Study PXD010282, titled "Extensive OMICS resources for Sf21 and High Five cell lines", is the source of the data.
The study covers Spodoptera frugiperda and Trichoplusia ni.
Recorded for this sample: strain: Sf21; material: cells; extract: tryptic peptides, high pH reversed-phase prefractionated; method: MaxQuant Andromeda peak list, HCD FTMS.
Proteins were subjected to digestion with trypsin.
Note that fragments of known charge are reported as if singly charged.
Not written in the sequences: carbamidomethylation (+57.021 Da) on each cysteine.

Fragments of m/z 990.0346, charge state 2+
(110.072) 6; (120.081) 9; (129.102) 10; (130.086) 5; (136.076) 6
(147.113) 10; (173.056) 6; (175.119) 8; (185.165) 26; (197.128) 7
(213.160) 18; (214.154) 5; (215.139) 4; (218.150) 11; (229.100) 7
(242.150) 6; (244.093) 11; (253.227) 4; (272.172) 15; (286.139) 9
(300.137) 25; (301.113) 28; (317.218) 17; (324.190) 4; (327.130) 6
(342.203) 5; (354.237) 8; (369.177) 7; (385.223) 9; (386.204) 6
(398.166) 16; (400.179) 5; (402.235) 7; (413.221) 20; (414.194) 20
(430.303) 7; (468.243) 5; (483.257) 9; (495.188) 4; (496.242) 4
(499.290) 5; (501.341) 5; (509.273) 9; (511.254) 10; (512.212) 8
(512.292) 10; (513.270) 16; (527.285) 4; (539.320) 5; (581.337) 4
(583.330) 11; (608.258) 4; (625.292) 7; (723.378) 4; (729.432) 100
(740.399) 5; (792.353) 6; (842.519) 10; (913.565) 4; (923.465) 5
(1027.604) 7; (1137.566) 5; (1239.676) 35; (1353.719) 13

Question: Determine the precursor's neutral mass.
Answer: Neutral mass = 2 × (m/z − 1.00728) = 1978.055 Da.

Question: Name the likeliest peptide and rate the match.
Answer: VIGDQINPDNAIPMAIVAK
Chance of being right: 99%

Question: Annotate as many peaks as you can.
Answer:
129.102 y1-H2O
130.086 y1-NH3
147.113 y1
173.056 int. GD
185.165 a2
213.160 b2
214.154 int. QI-CO
218.150 y2
229.100 int. PM
242.150 int. QI
244.093 int. DQ
286.139 int. IGD
300.137 int. PMA
301.113 int. GDQ
317.218 y3
327.130 int. NPD
398.166 int. PDNA
413.221 int. AIPM
430.303 y4
496.242 b5-NH3
501.341 y5
511.254 int. PDNAI
512.292 int. PMAIV
513.270 b5
583.330 int. PMAIVA
723.378 b7-NH3
729.432 y7
740.399 b7
842.519 y8
913.565 y9
1027.604 y10
1137.566 b11
1239.676 y12
1353.719 y13

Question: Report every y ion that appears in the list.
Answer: y1, y2, y3, y4, y5, y7, y8, y9, y10, y12 and y13.

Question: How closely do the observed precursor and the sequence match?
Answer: Theory gives m/z 990.0352; the error is then -0.6 ppm.

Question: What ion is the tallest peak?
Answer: m/z 729.432 is identified as y7, representing the last 7 residues (PMAIVAK), charge 1+.

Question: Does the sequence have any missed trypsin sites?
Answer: No missed cleavages.